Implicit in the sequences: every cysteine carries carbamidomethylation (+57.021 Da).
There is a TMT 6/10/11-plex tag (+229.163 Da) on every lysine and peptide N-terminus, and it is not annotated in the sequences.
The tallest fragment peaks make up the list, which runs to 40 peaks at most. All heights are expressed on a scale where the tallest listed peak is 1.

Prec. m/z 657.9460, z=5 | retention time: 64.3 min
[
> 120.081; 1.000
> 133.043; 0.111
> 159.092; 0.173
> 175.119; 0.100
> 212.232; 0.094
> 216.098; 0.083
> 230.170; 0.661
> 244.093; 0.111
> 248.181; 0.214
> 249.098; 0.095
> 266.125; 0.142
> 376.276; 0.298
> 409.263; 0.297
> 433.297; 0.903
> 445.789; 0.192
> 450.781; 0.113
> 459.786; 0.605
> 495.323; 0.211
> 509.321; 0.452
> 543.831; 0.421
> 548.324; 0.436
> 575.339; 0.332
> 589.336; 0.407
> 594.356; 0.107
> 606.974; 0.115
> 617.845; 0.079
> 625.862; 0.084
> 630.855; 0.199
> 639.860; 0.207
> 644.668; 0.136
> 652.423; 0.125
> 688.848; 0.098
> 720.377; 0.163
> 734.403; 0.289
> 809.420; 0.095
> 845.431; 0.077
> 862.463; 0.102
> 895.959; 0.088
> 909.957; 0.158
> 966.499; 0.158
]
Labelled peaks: 376.276: y1 +K; 433.297: y2 +G; 548.324: y3 +D; 734.403: y4 +W; 862.463: y5 +Q; 409.263: b3^2 +KTE; 459.786: b4^2 +T; 509.321: b5^2 +V; 589.336: b6^2 +C; 639.860: b7^2 +T; 909.957: b12^2; 966.499: b13^2 +L; 845.431: y5-NH3; 450.781: b4-H2O^2; 630.855: b7-H2O^2; 266.125: int. QH; 120.081: immonium F; 133.043: immonium C(cam); 159.092: immonium W; 230.170: cleaved tag
Shortlist:
1. KTETVCTFQDGALVQHQQWDGK with a sodium ion in place of a proton (+21.982 Da) (unlocalised)	0.90
Taxon: Mus musculus; Precursor neutral mass: 3284.694 Da

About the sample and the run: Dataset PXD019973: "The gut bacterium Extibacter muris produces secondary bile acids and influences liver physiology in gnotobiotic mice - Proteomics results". The sample originates from Mus musculus. Sample conditions: material: liver. The proteins were cleaved with trypsin. The instrument was Q Exactive HF.